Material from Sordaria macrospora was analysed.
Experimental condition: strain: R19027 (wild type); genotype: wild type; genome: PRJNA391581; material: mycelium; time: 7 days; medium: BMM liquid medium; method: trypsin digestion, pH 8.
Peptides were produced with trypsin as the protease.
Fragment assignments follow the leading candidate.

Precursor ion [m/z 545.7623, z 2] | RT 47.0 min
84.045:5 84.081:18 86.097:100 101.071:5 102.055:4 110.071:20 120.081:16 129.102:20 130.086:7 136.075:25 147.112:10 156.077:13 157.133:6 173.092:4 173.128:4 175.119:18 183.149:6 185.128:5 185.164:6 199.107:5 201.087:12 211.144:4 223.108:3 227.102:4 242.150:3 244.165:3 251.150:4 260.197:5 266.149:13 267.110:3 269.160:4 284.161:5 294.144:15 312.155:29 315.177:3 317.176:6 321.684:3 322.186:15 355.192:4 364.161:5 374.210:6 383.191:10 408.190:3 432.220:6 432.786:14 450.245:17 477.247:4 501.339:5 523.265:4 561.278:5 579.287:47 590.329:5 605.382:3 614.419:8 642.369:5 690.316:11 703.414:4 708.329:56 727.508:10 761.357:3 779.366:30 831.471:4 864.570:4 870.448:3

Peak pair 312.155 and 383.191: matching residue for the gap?
The interval measures 71.036 and matches alanine (A), residue mass 71.037.

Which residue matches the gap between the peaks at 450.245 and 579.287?
Here the gap is 129.042, a match for glutamate (E) with its residue mass of 129.043.

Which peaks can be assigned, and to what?
  84.045 a1
  86.097 imm. L/I
  101.071 imm. Q
  102.055 imm. E
  120.081 imm. F
  157.133 int. LA-CO
  173.092 int. AE-CO
  175.119 y1
  185.128 int. LA
  201.087 int. AE
  284.161 a3
  294.144 b3-H2O
  312.155 b3
  322.186 y2
  383.191 b4
  450.245 y3
  561.278 y4-H2O
  579.287 y4
  690.316 y5-H2O
  708.329 y5
  761.357 y6-H2O
  779.366 y6

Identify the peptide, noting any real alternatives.
1) [-17.0265]-QSLAEEQFR (prob. 0.99)

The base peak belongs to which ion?
At m/z 86.097: imm. L/I, corresponding to the immonium ion of leucine or isoleucine.

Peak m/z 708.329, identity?
Identity of m/z 708.329: y5 - the last 5 residues (EEQFR), charge 1+.

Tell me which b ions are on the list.
b3 and b4.